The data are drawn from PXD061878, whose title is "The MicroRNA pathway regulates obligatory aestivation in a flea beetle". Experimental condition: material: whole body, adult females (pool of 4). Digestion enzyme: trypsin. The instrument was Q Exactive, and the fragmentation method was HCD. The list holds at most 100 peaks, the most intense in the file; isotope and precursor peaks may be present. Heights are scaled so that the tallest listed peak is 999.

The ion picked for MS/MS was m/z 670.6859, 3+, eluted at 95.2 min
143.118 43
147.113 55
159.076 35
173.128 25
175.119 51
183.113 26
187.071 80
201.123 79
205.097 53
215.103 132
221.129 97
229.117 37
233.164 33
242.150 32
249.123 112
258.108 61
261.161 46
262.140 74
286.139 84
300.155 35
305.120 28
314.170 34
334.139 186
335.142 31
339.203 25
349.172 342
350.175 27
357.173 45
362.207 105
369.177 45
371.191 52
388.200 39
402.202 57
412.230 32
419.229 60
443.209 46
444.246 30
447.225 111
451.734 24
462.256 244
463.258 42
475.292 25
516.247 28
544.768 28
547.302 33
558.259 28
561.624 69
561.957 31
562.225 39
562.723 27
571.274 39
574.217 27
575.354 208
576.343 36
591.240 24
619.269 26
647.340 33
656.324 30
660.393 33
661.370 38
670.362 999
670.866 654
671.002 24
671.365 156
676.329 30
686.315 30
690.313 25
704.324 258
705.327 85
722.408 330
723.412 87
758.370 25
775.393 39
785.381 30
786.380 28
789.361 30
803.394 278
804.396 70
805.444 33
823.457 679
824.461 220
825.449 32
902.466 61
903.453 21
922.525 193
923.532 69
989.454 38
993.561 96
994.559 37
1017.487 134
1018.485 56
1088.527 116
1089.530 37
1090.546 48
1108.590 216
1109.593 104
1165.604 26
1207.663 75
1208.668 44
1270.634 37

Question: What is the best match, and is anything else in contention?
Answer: {"FGEIQEVVDAVTFLISDK": "almost certain"}

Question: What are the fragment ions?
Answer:
y1+: 147.113
y2+: 262.140
y3+: 349.172
y4+: 462.256
y6+: 722.408
y7+: 823.457
y7++: 412.230
y8+: 922.525
y9+: 993.561
y10+: 1108.590
y11+: 1207.663
b2+: 205.097
b3+: 334.139
b4+: 447.225
b6+: 704.324
b7+: 803.394
b8+: 902.466
b9+: 1017.487
b10+: 1088.527
y4-H2O+: 444.246
y7-H2O+: 805.444
b5-NH3+: 558.259
b6-H2O+: 686.315
b7-H2O+: 785.381
b12-H2O+: 1270.634
a4+: 419.229
a6+: 676.329
int GE-CO: 159.076
int VT-CO: 173.128
int VT-H2O: 183.113
int GE: 187.071
int VT: 201.123
int VD: 215.103
int TF-CO: 221.129
int EV: 229.117
int FL-CO: 233.164
int IQ: 242.150
int TF: 249.123
int QE: 258.108
int FL: 261.161
int VDA: 286.139
int GEI: 300.155
int VVD: 314.170
int TFL: 362.207
int EIQ: 371.191
int TFLI: 475.292
b3+ M+1: 335.142
y3+ M+1: 350.175
y4+ M+1: 463.258
b6+ M+1: 705.327
y6+ M+1: 723.412
b7-H2O+ M+1: 786.380
b7+ M+1: 804.396
y7+ M+1: 824.461
y8+ M+1: 923.532
y9+ M+1: 994.559
b9+ M+1: 1018.485
b10+ M+1: 1089.530
y10+ M+1: 1109.593
y11+ M+1: 1208.668

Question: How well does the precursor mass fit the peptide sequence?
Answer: Taking 670.6859 as the calculated m/z, the error equals +0.1 ppm.

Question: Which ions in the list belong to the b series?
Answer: b2, b3, b4, b6, b7, b8, b9 and b10.

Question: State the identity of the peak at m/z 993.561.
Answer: It is y9+ at m/z 993.561: the last 9 residues (AVTFLISDK), charge 1+.